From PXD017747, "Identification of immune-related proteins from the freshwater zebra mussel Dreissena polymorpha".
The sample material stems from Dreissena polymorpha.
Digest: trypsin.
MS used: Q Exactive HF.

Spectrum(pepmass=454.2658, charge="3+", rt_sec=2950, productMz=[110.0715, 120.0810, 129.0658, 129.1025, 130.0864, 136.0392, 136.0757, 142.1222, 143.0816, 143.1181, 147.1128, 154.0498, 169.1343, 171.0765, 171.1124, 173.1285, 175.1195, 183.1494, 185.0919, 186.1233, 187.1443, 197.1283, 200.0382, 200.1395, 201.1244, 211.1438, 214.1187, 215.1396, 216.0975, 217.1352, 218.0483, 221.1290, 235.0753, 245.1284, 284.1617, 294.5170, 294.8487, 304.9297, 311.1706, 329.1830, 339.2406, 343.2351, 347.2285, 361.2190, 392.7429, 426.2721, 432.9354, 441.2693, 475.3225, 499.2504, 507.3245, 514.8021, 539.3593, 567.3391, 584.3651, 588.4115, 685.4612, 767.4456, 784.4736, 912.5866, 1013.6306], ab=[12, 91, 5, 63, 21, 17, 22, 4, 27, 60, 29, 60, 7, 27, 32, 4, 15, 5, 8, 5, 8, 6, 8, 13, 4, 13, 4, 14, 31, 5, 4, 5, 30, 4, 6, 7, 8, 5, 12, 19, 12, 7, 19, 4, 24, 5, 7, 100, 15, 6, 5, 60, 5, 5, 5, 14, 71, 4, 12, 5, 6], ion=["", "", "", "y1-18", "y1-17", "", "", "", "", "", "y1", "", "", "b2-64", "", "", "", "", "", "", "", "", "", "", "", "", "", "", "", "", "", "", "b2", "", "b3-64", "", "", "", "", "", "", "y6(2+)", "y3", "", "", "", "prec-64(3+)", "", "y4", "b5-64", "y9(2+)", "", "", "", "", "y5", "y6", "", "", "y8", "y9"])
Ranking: {"SM[Oxidation]ITNLPLKSLK": "99%"}
Mods: oxidation on M2
Molecular formula: C60H109N15O18S
Calculated mass: 1359.7796 Da
Precursor mass error: -2.9 ppm
Cleavages seen: 8 of 11
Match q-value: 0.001
Source protein: Uncharacterized protein (DPMN_026951, A0A9D4LUD5)
Residues: 114-125
Precursor neutral mass: 1359.776 Da